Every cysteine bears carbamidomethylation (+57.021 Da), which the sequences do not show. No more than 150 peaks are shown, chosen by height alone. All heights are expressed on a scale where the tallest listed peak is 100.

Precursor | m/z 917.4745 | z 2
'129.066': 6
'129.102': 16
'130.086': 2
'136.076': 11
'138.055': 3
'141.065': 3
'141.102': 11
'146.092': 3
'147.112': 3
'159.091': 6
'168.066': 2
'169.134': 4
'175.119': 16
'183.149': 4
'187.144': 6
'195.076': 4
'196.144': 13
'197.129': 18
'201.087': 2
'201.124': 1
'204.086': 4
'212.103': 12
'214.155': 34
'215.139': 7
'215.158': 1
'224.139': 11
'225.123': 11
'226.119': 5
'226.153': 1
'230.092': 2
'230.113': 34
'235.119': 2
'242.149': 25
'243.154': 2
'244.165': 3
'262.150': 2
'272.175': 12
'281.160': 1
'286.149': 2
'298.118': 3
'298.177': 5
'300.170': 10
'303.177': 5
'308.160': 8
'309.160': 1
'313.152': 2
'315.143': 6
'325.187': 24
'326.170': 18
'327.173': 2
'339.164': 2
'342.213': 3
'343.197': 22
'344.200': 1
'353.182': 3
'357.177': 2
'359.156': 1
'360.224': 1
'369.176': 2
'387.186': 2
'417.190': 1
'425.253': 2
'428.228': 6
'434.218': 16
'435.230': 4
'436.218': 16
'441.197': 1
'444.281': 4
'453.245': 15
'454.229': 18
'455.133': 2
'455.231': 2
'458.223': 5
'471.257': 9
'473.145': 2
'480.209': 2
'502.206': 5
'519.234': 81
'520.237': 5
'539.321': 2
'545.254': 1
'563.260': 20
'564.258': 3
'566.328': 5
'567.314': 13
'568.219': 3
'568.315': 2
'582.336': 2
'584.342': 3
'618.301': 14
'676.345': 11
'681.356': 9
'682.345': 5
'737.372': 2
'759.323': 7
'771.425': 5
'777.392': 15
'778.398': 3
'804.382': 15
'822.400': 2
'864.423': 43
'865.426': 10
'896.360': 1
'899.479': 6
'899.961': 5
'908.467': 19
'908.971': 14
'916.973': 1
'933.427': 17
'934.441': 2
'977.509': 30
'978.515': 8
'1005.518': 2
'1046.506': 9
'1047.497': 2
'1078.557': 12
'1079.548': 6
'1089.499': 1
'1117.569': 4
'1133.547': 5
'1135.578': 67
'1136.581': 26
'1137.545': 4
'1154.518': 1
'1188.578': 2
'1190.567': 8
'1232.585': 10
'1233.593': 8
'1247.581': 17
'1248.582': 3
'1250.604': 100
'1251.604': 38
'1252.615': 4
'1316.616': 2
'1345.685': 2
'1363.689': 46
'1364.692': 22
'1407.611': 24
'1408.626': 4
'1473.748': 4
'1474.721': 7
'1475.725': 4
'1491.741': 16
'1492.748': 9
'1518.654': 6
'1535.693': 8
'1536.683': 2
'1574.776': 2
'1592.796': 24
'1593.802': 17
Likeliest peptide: QLTQIDGTLSTIEMQR, 0.99
Error: +2.3 ppm
Share of listed intensity explained: 66%
Cleavages seen: 14 of 15
Measured neutral mass: 1832.934 Da
Order taken from the database: Q1-L2
Peaks accounted for: 175.119 (y1 +R) | 303.177 (y2 +Q) | 434.218 (y3 +M) | 563.260 (y4 +E) | 676.345 (y5 +I) | 777.392 (y6 +T) | 864.423 (y7 +S) | 977.509 (y8 +L) | 1078.557 (y9 +T) | 1135.578 (y10 +G) | 1250.604 (y11 +D) | 1363.689 (y12 +I) | 682.345 (y12²⁺) | 1491.741 (y13 +Q) | 1592.796 (y14 +T) | 242.149 (b2 +QL) | 343.197 (b3 +T) | 471.257 (b4 +Q) | 584.342 (b5 +I) | 286.149 (y2-NH3) | 417.190 (y3-NH3) | 545.254 (y4-H2O) | 1117.569 (y10-H2O) | 1232.585 (y11-H2O) | 1345.685 (y12-H2O) | 1473.748 (y13-H2O) | 1474.721 (y13-NH3) | 737.372 (y13-H2O²⁺) | 1574.776 (y14-H2O) | 224.139 (b2-H2O) | 225.123 (b2-NH3) | 325.187 (b3-H2O) | 326.170 (b3-NH3) | 453.245 (b4-H2O) | 454.229 (b4-NH3) | 566.328 (b5-H2O) | 567.314 (b5-NH3) | 681.356 (b6-H2O) | 214.155 (a2) | 908.467 (p-H2O²⁺) | 187.144 (int LT-CO) | 197.129 (int LT-H2O) | 201.124 (int LS) | 212.103 (int TQ-H2O) | 215.139 (int LT) | 230.113 (int TQ) | 357.177 (int QID) | 387.186 (int IDGT) | 458.223 (int TQID) | 215.158 (a2 13C) | 243.154 (b2 13C) | 327.173 (b3-NH3 13C) | 344.200 (b3 13C) | 455.231 (b4-NH3 13C) | 564.258 (y4 13C) | 568.315 (b5-NH3 13C) | 778.398 (y6 13C) | 865.426 (y7 13C) | 908.971 (p-H2O²⁺ 13C) | 978.515 (y8 13C) | 1136.581 (y10 13C) | 1233.593 (y11-H2O 13C) | 1251.604 (y11 13C) | 1252.615 (y11 13C2) | 1364.692 (y12 13C) | 1475.725 (y13-NH3 13C) | 1492.748 (y13 13C) | 1593.802 (y14 13C)

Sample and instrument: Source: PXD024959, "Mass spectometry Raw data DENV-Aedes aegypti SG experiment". The study's record names Aedes aegypti and Dengue virus. Digestion of the proteins employed trypsin.